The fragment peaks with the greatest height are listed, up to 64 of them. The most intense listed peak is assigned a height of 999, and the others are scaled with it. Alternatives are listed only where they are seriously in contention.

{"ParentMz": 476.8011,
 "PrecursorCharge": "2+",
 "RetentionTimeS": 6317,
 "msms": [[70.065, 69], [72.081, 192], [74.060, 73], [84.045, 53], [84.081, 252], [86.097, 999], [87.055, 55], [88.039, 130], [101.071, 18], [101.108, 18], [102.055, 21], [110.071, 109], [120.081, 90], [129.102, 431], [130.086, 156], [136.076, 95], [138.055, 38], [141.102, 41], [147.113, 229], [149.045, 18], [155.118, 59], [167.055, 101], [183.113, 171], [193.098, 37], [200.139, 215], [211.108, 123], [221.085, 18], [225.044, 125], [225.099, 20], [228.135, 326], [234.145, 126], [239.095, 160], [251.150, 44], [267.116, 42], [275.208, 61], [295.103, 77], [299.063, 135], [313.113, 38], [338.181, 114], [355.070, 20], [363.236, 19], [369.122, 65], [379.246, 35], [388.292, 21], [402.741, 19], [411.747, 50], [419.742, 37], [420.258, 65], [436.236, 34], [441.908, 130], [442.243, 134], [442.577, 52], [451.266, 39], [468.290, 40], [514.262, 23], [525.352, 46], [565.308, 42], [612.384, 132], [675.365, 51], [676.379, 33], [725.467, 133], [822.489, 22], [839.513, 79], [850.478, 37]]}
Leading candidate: LNLSHLKK
Assignment confidence: high, 99%
Runners-up: none found
Elemental formula: C43H77N13O11 | Calculated mass: 951.5866 Da | Precursor error: +1.2 ppm | From protein: GDP-mannose 4,6-dehydratase (gmd, O24885) | Location: 302-309 | Stretches of unproven order: none
Marked peaks: y1 at 147.113, y2 at 275.208, y3 at 388.292, y4 at 525.352, y5 at 612.384, y6 at 725.467, y6 2+ at 363.236, y7 at 839.513, y7 2+ at 420.258, b2 at 228.135, b5 at 565.308, y1-H2O at 129.102, y1-NH3 at 130.086, y7-NH3 at 822.489, y7-NH3 2+ at 411.747, b2-NH3 at 211.108, a2 at 200.139, p-NH3 2+ at 468.290, int SH at 225.099, int HL at 251.150, int LSH at 338.181, int HLK at 379.246, int LSHL at 451.266, imm(K-NH3) at 84.081, imm(L/I) at 86.097, imm(N) at 87.055, imm(K) at 101.108, imm(H) at 110.071

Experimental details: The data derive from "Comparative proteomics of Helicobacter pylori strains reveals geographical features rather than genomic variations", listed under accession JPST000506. Conditions of this sample: organism: Helicobacter pylori. For digestion, trypsin was used.